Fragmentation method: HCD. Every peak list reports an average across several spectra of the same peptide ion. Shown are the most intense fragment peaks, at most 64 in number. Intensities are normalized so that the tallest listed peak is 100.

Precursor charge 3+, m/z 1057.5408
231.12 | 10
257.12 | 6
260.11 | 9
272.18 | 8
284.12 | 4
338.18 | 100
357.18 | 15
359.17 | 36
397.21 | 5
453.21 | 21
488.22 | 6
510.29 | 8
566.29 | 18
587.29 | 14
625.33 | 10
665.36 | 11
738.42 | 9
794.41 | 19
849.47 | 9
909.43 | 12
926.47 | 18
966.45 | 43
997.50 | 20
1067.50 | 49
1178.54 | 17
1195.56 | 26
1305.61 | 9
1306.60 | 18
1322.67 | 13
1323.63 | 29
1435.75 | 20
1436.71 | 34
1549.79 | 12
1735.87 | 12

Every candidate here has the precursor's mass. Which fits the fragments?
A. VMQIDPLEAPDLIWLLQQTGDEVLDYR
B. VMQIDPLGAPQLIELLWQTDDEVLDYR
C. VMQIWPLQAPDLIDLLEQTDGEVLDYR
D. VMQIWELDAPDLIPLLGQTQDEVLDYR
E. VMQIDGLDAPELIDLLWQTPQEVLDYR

A
The number of matched b and y ions is 20 for A, 9 for B, 10 for C, 11 for D and 8 for E.

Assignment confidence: 99%
Matched peaks: b2+ at 231.12, internal-QQ at 257.12, internal-MQ at 260.11, internal-APD at 284.12, y2+ at 338.18, internal-QID at 357.18, b3+ at 359.17, internal-APDL at 397.21, y3+ at 453.21, internal-MQID at 488.22, y4+ at 566.29, b5+ at 587.29, internal-PDLIW at 625.33, y5+ at 665.36, internal-PDLIWL at 738.42, y6+ at 794.41, y7+ at 909.43, b8+ at 926.47, y8+ at 966.45, b9+ at 997.50, y9+ at 1067.50, y10-NH3+ at 1178.54, y10+ at 1195.56, y11-NH3+ at 1306.60, b12+ at 1322.67, y11+ at 1323.63, b13+ at 1435.75, y12+ at 1436.71, y13+ at 1549.79, y14+ at 1735.87